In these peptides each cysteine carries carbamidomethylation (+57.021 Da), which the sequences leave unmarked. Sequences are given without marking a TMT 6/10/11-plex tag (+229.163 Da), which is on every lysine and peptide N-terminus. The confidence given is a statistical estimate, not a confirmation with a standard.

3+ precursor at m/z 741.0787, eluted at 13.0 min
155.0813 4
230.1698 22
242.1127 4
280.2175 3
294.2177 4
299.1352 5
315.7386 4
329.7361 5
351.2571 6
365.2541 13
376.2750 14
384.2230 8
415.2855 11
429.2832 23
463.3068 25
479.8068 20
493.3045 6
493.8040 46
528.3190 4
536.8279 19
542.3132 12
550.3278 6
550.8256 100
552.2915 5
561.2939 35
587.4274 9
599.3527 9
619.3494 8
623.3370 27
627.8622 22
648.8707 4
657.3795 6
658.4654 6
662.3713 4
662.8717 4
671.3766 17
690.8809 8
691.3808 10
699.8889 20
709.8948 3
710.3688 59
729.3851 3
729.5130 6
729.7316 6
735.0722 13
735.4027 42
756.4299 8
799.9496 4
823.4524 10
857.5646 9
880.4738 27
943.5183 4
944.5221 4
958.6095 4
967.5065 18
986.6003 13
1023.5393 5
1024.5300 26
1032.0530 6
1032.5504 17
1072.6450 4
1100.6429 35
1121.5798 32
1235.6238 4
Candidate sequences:
  KAAQENPGSGLSCSK | near certain, 99%
Elemental formula: C85[13C]12H164N23[15N]3O30S; Bonds covered: 14 of 14; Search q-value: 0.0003; Precursor neutral mass: 2220.214 Da; Residues whose order the peaks leave open: none
Fragment ions: 155.08 (internal PG), 230.17 (cleaved tag), 242.11 (internal PGS), 294.22 (b1 2+), 299.14 (internal PGSG), 329.74 (b2 2+), 365.25 (b3 2+), 376.28 (y1), 429.28 (b4 2+), 463.31 (y2), 493.80 (b5 2+), 542.31 (b6-NH3 2+), 550.83 (b6 2+), 552.29 (y9-H2O 2+), 561.29 (y9 2+), 587.43 (b1), 599.35 (b7 2+), 619.35 (b8-NH3 2+), 623.34 (y3), 627.86 (b8 2+), 658.47 (b2), 662.37 (b9-H2O 2+), 662.87 (b9-NH3 2+), 671.38 (b9 2+), 690.88 (b10-H2O 2+), 691.38 (b10-NH3 2+), 699.89 (b10 2+), 710.37 (y4), 735.07 (p-H2O 3+), 735.40 (p-NH3 3+), 756.43 (b11 2+), 799.95 (b12 2+), 823.45 (y5), 857.56 (b4), 880.47 (y6), 958.61 (a5), 967.51 (y7), 986.60 (b5), 1024.53 (y8), 1072.65 (a6), 1100.64 (b6), 1121.58 (y9), 1235.62 (y10)

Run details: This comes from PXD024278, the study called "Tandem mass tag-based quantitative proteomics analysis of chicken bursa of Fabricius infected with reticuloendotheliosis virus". Taxon: Gallus gallus. The study examines how reticuloendotheliosis virus infection changes the proteome of the chicken bursa of Fabricius over time. Uninfected control chickens were compared with chickens 7, 14, 21 and 28 days after intraperitoneal infection, three chickens per group, using TMT labelling with all groups pooled in each multiplexed set. Experimental condition: strain: specific-pathogen-free chicken; material: bursa of Fabricius; fraction: 5. The protein sample was treated with trypsin for digestion. Instrument = Q Exactive Plus; fragmentation = HCD.